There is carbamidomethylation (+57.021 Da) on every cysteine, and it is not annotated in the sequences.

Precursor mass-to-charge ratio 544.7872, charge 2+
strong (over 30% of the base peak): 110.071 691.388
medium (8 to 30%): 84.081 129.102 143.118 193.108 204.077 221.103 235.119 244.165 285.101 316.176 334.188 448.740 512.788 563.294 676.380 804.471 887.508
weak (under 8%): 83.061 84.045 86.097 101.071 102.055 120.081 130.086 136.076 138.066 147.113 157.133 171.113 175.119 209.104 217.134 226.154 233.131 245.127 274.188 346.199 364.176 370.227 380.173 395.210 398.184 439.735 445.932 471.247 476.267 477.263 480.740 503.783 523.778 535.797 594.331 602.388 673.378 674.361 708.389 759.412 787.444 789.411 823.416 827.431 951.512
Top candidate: HM[Oxidation]LPSGFRK [0.99]
Mods: oxidation on M2; Formula: C48H77N15O12S; Calculated monoisotopic mass: 1087.5597 Da; Precursor mass error: +0.1 ppm; Share of listed intensity explained: 61%; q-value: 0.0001; From protein: Large ribosomal subunit protein eL32 (RPL32, P62910); Position in protein: 68-76; Organism: Homo sapiens; Measured neutral mass: 1087.560 Da
Fragment matches: 110.071 immonium H; 691.388 y6; 221.103 b2-CH4SO; 804.471 y7; 285.101 b2; 512.788 p-CH4SO++; 887.508 y8-CH4SO; 129.102 y1-H2O; 334.188 b3-CH4SO; 84.081 immonium K-NH3; 147.113 y1; 86.097 immonium L/I; 951.512 y8; 130.086 y1-NH3; 674.361 y6-NH3; 594.331 y5; 380.173 b3-H2O; 398.184 b3; 787.444 y7-NH3; 120.081 immonium F; 673.378 y6-H2O; 346.199 y6++

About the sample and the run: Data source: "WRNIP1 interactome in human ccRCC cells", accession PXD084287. Organism: Homo sapiens. WRNIP1 was immunoprecipitated from human clear cell renal cell carcinoma 786-O cells, treated with the proteasome inhibitor MG132, to identify its binding partners by mass spectrometry. The peptides come from proteins digested with trypsin. Note that the data were acquired on Q Exactive HF with HCD fragmentation.